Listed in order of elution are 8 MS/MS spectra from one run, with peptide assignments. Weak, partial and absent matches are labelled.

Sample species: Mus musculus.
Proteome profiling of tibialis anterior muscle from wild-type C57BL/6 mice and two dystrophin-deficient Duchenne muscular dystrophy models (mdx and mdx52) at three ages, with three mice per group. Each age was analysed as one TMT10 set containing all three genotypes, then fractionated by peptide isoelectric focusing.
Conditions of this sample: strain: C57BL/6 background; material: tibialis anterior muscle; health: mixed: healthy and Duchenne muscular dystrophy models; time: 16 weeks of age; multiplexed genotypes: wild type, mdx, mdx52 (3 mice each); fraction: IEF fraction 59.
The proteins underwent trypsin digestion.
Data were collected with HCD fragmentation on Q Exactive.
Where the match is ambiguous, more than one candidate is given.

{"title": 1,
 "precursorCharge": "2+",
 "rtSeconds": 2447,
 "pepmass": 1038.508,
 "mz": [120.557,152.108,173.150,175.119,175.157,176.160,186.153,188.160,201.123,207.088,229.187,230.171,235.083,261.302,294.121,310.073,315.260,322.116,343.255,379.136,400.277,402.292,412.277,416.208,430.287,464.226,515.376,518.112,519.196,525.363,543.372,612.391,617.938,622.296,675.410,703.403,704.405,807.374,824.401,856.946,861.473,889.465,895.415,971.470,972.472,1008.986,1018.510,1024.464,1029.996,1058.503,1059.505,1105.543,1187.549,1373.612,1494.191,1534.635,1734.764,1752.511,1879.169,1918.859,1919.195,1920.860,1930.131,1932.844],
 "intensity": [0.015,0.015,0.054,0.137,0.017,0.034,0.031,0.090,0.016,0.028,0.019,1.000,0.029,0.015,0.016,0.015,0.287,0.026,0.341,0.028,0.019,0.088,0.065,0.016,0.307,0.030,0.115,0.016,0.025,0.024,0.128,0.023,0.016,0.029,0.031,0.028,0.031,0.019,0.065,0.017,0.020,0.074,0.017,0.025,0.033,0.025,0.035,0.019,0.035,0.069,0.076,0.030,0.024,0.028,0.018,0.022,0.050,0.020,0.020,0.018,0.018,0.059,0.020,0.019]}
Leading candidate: [TMT6plex]-LSLC[Carbamidomethyl]GEESFGTGSD[Dehydrated]HIR, probability 60%; or [TMT6plex]-LSLC[Carbamidomethyl]GEESFGTGS[Dehydrated]DHIR, probability 15%; or [TMT6plex]-LSLC[Carbamidomethyl]GEESFGT[Dehydrated]GSDHIR, probability 10%
Ion assignments (best match):
| m/z | ion |
|---|---|
| 175.119 | y1 |
| 201.123 | int SL |
| 207.088 | int D[Dehydrated]H-CO |
| 230.171 | cleaved tag |
| 235.083 | int D[Dehydrated]H |
| 315.260 | a1 |
| 322.116 | int SD[Dehydrated]H |
| 343.255 | b1 |
| 379.136 | int GSD[Dehydrated]H |
| 402.292 | a2 |
| 412.277 | b2-H2O |
| 430.287 | b2 |
| 515.376 | a3 |
| 525.363 | b3-H2O |
| 543.372 | b3 |
| 675.410 | a4 |
| 703.403 | b4 |
| 807.374 | y8-NH3 |
| 824.401 | y8 |
| 861.473 | a6 |
| 889.465 | b6 |
| 971.470 | y9 |
| 1018.510 | b7 |
| 1029.996 | p-NH3²⁺ |
| 1058.503 | y10 |
| 1059.505 | y10+i |
| 1105.543 | b8 |
| 1187.549 | y11 |
| 1373.612 | y13 |

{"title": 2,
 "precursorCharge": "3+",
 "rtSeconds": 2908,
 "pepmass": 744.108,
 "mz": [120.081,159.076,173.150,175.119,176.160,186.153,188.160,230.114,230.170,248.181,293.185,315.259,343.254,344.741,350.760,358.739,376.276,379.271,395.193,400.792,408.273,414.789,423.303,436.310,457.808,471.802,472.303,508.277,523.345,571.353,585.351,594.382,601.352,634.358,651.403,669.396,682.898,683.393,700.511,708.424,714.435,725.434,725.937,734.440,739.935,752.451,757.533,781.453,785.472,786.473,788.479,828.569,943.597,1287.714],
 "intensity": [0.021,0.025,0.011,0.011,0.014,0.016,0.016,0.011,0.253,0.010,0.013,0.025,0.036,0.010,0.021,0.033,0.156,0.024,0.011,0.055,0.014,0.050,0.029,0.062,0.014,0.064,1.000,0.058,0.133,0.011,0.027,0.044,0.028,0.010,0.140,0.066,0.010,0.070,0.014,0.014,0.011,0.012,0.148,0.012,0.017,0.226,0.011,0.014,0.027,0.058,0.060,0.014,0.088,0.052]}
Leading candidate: [TMT6plex]-LK[TMT6plex]GADPED[Dehydrated]VITGAFK[TMT6plex], probability 85%
Ion assignments:
| m/z | ion |
|---|---|
| 120.081 | immonium F |
| 159.076 | int TG |
| 230.114 | int TGA |
| 230.170 | cleaved tag |
| 315.259 | a1 |
| 343.254 | b1 |
| 350.760 | b2²⁺ |
| 376.276 | y1 |
| 379.271 | b3²⁺ |
| 414.789 | b4²⁺ |
| 472.303 | b5²⁺ |
| 523.345 | y2 |
| 585.351 | b7²⁺ |
| 594.382 | y3 |
| 601.352 | int K[TMT6plex]GAD |
| 651.403 | y4 |
| 683.393 | b9²⁺ |
| 700.511 | b2 |
| 734.440 | y5-H2O |
| 739.935 | b10²⁺ |
| 752.451 | y5 |
| 757.533 | b3 |
| 781.453 | b11-H2O²⁺ |
| 828.569 | b4 |
| 943.597 | b5 |
| 1287.714 | y10 |

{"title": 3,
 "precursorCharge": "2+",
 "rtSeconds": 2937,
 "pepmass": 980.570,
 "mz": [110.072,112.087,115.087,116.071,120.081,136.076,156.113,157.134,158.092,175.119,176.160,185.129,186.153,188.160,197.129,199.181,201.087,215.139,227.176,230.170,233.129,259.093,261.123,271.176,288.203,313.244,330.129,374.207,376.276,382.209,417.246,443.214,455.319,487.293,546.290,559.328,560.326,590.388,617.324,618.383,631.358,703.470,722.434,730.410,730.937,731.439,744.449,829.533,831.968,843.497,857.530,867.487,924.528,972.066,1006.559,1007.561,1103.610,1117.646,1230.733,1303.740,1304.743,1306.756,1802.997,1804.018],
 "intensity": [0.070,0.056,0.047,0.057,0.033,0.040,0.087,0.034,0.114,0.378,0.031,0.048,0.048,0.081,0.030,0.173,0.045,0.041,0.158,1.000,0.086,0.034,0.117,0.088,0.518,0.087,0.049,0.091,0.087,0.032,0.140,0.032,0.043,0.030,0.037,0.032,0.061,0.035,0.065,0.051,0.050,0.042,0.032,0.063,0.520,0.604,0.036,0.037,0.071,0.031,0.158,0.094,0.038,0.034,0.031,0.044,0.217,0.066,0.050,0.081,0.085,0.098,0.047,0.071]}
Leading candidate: ILASDK[TMT6plex]PYILAEELR, probability 99%
Ion assignments:
| m/z | ion |
|---|---|
| 112.087 | immonium R-NH3 |
| 136.076 | immonium Y |
| 157.134 | int LA-CO |
| 158.092 | y1-NH3 |
| 175.119 | y1 |
| 185.129 | int LA |
| 199.181 | a2 |
| 201.087 | int AE |
| 227.176 | b2 |
| 230.170 | cleaved tag |
| 233.129 | int PY-CO |
| 259.093 | int EE |
| 261.123 | int PY |
| 271.176 | y2-NH3 |
| 288.203 | y2 |
| 330.129 | int AEE |
| 374.207 | int PYI |
| 417.246 | y3 |
| 443.214 | int LAEE |
| 455.319 | int K[TMT6plex]P |
| 487.293 | int PYIL |
| 546.290 | y4 |
| 559.328 | b8²⁺ |
| 560.326 | int SDK[TMT6plex] |
| 617.324 | y5 |
| 618.383 | int K[TMT6plex]PY |
| 631.358 | int ASDK[TMT6plex] |
| 730.410 | y6 |
| 730.937 | y10²⁺ |
| 731.439 | y10²⁺+i |
| 829.533 | a6 |
| 831.968 | y12²⁺ |
| 843.497 | y7 |
| 857.530 | b6 |
| 867.487 | y13²⁺ |
| 972.066 | p-NH3²⁺ |
| 1006.559 | y8 |
| 1103.610 | y9 |
| 1117.646 | b8 |
| 1230.733 | b9 |

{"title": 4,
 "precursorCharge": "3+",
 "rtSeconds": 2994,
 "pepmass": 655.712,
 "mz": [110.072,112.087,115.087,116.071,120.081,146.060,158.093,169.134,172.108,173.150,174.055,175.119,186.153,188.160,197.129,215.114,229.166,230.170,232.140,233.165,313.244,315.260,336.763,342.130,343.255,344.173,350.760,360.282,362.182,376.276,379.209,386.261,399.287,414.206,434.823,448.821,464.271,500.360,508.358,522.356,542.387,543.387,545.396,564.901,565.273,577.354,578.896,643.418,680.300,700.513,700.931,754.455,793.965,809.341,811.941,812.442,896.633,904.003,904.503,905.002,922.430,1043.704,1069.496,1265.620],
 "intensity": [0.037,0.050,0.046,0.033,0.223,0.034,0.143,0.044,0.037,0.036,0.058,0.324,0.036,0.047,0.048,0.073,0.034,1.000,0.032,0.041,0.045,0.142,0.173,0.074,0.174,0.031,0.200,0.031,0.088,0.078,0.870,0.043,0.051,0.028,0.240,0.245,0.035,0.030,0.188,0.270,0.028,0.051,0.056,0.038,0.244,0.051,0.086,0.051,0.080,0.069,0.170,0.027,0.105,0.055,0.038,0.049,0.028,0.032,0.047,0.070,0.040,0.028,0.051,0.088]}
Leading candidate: [TMT6plex]-IK[TMT6plex]PVFIEDAN[Deamidated]FGR, probability 99%
Ion assignments:
| m/z | ion |
|---|---|
| 112.087 | immonium R-NH3 |
| 120.081 | immonium F |
| 158.093 | y1-NH3 |
| 169.134 | int PV-CO |
| 175.119 | y1 |
| 197.129 | int PV |
| 215.114 | y2-NH3 |
| 230.170 | cleaved tag |
| 232.140 | y2 |
| 315.260 | a1 |
| 343.255 | b1 |
| 350.760 | b2²⁺ |
| 362.182 | y3-NH3 |
| 379.209 | y3 |
| 399.287 | b3²⁺ |
| 448.821 | b4²⁺ |
| 522.356 | b5²⁺ |
| 565.273 | y5 |
| 578.896 | b6²⁺ |
| 643.418 | b7²⁺ |
| 680.300 | y6 |
| 700.513 | b2 |
| 700.931 | b8²⁺ |
| 793.965 | b10²⁺ |
| 809.341 | y7 |
| 811.941 | y12²⁺ |
| 812.442 | y12²⁺+i |
| 896.633 | b4 |
| 922.430 | y8 |
| 1043.704 | b5 |
| 1069.496 | y9 |
| 1265.620 | y11 |

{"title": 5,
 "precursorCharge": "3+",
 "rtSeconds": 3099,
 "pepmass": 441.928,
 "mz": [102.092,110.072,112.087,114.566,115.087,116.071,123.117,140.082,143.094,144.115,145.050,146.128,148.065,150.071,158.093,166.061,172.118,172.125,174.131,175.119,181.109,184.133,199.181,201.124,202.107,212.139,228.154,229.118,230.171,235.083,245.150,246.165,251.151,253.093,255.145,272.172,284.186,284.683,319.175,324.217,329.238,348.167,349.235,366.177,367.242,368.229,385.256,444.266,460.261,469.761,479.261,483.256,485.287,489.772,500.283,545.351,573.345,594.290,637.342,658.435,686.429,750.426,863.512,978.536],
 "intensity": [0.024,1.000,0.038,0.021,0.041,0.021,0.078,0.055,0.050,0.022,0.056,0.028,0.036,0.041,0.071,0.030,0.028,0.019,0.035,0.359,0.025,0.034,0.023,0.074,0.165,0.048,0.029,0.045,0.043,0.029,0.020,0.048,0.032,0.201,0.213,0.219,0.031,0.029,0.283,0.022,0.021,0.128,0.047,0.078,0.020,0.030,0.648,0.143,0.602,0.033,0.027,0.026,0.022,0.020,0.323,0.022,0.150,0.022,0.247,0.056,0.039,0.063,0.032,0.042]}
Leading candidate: [TMT6plex]-ETLIGIYER as its M+1 isotope, probability 55%
Ion assignments:
| m/z | ion |
|---|---|
| 112.087 | immonium R-NH3 |
| 158.093 | y1-NH3 |
| 175.119 | y1 |
| 230.171 | cleaved tag |
| 319.175 | y5²⁺ |
| 460.261 | b2 |
| 545.351 | a3 |
| 573.345 | b3 |
| 637.342 | y5 |
| 658.435 | a4 |
| 686.429 | b4 |
| 750.426 | y6 |
| 863.512 | y7 |

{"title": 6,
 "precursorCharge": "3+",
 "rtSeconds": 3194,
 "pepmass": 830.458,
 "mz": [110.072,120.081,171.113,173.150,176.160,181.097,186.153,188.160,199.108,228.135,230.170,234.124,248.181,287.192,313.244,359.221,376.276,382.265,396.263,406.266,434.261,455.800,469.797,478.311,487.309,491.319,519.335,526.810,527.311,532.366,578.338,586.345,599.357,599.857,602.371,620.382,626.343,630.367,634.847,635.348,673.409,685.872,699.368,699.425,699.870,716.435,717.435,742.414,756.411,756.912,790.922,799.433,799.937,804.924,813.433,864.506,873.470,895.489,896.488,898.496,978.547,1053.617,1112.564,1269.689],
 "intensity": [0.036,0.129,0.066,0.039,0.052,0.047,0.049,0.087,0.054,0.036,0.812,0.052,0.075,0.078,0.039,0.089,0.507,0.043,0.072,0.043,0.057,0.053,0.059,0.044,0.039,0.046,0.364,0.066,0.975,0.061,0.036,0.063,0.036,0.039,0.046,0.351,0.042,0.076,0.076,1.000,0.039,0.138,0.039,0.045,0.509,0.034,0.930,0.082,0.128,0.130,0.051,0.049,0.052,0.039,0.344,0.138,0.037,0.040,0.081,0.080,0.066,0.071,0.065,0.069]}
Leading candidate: [TMT6plex]-GFK[TMT6plex]FDTDELNFPTE[Methyl]K[TMT6plex], probability 90%
Ion assignments:
| m/z | ion |
|---|---|
| 120.081 | immonium F |
| 171.113 | int PT-CO |
| 181.097 | int PT-H2O |
| 199.108 | int PT |
| 228.135 | int LN |
| 230.170 | cleaved tag |
| 287.192 | b1 |
| 359.221 | y4²⁺ |
| 376.276 | y1 |
| 396.263 | b3²⁺ |
| 406.266 | a2 |
| 434.261 | b2 |
| 469.797 | b4²⁺ |
| 519.335 | y2 |
| 527.311 | b5²⁺ |
| 602.371 | y3-H2O |
| 620.382 | y3 |
| 626.343 | b7-H2O²⁺ |
| 635.348 | b7²⁺ |
| 699.425 | y4-H2O |
| 699.870 | b8²⁺ |
| 717.435 | y4 |
| 756.411 | b9²⁺ |
| 756.912 | b9²⁺+i |
| 804.924 | b10-NH3²⁺ |
| 813.433 | b10²⁺ |
| 864.506 | y5 |
| 978.547 | y6 |
| 1053.617 | b5 |
| 1269.689 | b7 |

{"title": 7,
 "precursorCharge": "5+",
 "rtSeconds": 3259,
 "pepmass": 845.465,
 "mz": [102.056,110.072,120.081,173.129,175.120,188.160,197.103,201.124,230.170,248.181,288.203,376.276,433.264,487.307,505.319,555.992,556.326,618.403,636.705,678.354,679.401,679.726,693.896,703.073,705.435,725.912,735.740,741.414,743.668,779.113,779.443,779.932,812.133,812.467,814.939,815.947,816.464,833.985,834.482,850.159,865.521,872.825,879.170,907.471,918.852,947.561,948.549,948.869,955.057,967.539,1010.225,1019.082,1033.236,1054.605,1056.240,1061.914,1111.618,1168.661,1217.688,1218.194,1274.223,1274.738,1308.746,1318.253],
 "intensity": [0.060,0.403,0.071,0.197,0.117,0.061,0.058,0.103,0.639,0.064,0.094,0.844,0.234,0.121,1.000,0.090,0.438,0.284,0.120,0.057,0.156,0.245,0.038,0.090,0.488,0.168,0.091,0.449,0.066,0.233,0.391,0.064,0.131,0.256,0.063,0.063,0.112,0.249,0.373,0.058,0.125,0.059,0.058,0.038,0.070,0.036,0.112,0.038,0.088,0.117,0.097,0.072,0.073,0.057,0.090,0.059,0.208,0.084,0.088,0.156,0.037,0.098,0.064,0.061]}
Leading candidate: [TMT6plex]-YK[TMT6plex]DSLK[TMT6plex]EDLQ[Deamidated]QADLVISHAGAGSC[Carbamidomethyl]LESLEK[TMT6plex] as its M+1 isotope, probability 70%; or [TMT6plex]-YK[TMT6plex]DSLK[TMT6plex]EDLQQ[Deamidated]ADLVISHAGAGSC[Carbamidomethyl]LESLEK[TMT6plex] as its M+1 isotope, probability 10%; or [TMT6plex]-YK[TMT6plex]DSLK[TMT6plex]EDLQQADLVISHAGAGSC[Carbamidomethyl]LESLEK[TMT6plex] as its M+2 isotope, probability 10%
Ion assignments (best match):
| m/z | ion |
|---|---|
| 102.056 | immonium E |
| 110.072 | immonium H |
| 173.129 | int SL-CO |
| 201.124 | int SL |
| 230.170 | cleaved tag |
| 376.276 | y1 |
| 433.264 | b3²⁺ |
| 487.307 | y2-H2O |
| 505.319 | y2 |
| 556.326 | b8³⁺ |
| 618.403 | y3 |
| 679.726 | b11³⁺ |
| 705.435 | y4 |
| 779.443 | b14³⁺ |
| 812.467 | b15³⁺ |
| 816.464 | y5-H2O |
| 833.985 | b8²⁺ |
| 834.482 | y5 |
| 850.159 | b16³⁺ |
| 865.521 | b3 |
| 879.170 | b17³⁺ |
| 947.561 | y6 |
| 948.549 | b19³⁺ |
| 955.057 | b10²⁺ |
| 967.539 | b20³⁺ |
| 1010.225 | b22³⁺ |
| 1019.082 | b11²⁺ |
| 1054.605 | b12²⁺ |
| 1168.661 | b14²⁺ |
| 1218.194 | b15²⁺ |
| 1274.738 | b16²⁺ |
| 1318.253 | b17²⁺ |

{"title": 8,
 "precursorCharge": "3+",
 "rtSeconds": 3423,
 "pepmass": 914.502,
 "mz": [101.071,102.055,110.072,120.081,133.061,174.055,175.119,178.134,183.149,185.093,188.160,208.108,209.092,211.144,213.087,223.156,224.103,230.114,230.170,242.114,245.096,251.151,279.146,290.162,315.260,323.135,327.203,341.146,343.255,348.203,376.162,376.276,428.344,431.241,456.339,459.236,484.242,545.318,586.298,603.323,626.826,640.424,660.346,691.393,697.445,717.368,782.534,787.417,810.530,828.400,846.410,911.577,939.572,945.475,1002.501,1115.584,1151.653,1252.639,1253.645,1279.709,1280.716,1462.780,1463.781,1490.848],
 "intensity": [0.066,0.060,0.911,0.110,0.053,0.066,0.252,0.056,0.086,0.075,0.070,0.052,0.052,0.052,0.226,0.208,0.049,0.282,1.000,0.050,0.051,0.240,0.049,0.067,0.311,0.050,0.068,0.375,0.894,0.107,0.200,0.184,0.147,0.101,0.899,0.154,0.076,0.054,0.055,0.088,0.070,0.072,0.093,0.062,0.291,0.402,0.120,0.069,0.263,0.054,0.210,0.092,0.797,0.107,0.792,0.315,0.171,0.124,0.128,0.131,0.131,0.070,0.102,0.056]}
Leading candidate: [TMT6plex]-LLPSGLEPDQPLHLGVEGGPLW[Dioxidation]R, probability 90%
Ion assignments:
| m/z | ion |
|---|---|
| 101.071 | immonium Q |
| 102.055 | immonium E |
| 110.072 | immonium H |
| 175.119 | y1 |
| 183.149 | int LP-CO |
| 185.093 | int PS |
| 211.144 | int LP |
| 213.087 | int PD |
| 223.156 | int LH-CO |
| 224.103 | int PSG-H2O |
| 230.170 | cleaved tag |
| 242.114 | int PSG |
| 251.151 | int LH |
| 315.260 | a1 |
| 341.146 | int PDQ |
| 343.255 | b1 |
| 348.203 | int PLH |
| 376.162 | y2-NH3 |
| 428.344 | a2 |
| 456.339 | b2 |
| 484.242 | int PSGLE |
| 586.298 | y4-NH3 |
| 603.323 | y4 |
| 626.826 | y11²⁺ |
| 640.424 | b4 |
| 660.346 | y5 |
| 697.445 | b5 |
| 717.368 | y6 |
| 782.534 | a6 |
| 787.417 | y14-NH3²⁺ |
| 810.530 | b6 |
| 828.400 | y7-H2O |
| 846.410 | y7 |
| 911.577 | a7 |
| 939.572 | b7 |
| 945.475 | y8 |
| 1002.501 | y9 |
| 1115.584 | y10 |
| 1151.653 | b9 |
| 1252.639 | y11 |
| 1253.645 | y11+i |
| 1279.709 | b10 |
| 1280.716 | b10+i |
| 1462.780 | y13 |
| 1463.781 | y13+i |